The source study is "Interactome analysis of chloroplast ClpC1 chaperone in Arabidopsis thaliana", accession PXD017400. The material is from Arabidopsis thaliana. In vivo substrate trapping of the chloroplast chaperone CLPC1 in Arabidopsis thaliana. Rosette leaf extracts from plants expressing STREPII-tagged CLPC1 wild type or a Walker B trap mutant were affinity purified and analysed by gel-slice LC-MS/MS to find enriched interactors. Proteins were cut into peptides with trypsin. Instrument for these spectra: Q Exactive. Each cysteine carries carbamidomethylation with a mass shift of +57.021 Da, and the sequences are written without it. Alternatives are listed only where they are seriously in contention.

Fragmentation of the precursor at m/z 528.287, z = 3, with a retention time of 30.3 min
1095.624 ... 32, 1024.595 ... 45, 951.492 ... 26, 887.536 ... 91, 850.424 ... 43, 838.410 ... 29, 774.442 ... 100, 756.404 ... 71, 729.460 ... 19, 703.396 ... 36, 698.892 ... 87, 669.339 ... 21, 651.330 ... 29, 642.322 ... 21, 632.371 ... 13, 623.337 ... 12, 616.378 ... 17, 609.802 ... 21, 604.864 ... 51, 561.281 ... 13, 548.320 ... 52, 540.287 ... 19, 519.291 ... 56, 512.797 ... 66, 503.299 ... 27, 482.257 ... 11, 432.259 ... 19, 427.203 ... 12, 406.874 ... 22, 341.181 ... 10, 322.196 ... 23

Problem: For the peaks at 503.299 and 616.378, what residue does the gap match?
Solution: The match is leucine or isoleucine (L/I): gap 113.079, residue mass 113.084.

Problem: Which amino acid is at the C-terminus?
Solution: Arginine, R.

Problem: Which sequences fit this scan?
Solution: ADGMIAHLASLAEKR, 99%

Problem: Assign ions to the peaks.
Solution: 432.259 is y3 | 503.299 is y4 | 616.378 is y5 | 774.442 is y7 | 887.536 is y8 | 1024.595 is y9 | 512.797 is y9++ | 1095.624 is y10 | 548.320 is y10++ | 604.864 is y11++ | 698.892 is y13++ | 756.404 is y14++

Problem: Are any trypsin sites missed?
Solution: Count: 1. Location: after K14.

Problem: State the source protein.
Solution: Magnesium protoporphyrin IX methyltransferase, chloroplastic (CHLM, Q9SW18), residues 227 to 241.